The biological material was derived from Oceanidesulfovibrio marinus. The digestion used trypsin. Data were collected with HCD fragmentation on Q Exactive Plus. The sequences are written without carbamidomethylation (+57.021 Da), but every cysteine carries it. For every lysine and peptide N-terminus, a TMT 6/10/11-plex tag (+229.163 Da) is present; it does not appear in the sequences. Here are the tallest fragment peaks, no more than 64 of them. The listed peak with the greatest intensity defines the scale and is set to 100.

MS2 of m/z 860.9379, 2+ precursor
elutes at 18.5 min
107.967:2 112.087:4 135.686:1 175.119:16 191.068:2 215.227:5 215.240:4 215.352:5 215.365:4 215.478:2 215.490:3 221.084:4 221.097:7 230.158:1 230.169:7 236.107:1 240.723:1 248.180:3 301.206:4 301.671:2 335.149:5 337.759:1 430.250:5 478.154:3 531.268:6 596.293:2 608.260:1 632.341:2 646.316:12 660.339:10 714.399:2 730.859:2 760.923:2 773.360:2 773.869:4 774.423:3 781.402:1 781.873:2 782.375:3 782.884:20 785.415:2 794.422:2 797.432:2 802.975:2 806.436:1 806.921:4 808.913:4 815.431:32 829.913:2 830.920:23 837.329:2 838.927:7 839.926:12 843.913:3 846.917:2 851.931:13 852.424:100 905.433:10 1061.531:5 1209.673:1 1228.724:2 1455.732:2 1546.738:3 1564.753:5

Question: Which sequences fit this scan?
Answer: {"AETERPSIICCR": "98%"}

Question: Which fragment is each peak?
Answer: 112.09: R-NH3 immonium | 175.12: y1 | 230.17: cleaved tag | 301.21: b1 | 335.15: y2 | 430.25: b2 | 478.15: y3-NH3 | 531.27: y8^2 | 608.26: y4 | 632.34: a4 | 646.32: y10^2 | 660.34: b4 | 773.87: b11^2 | 851.93: p-H2O^2 | 852.42: p-NH3^2 | 905.43: y7 | 1061.53: y8 | 1209.67: b9-NH3 | 1546.74: b11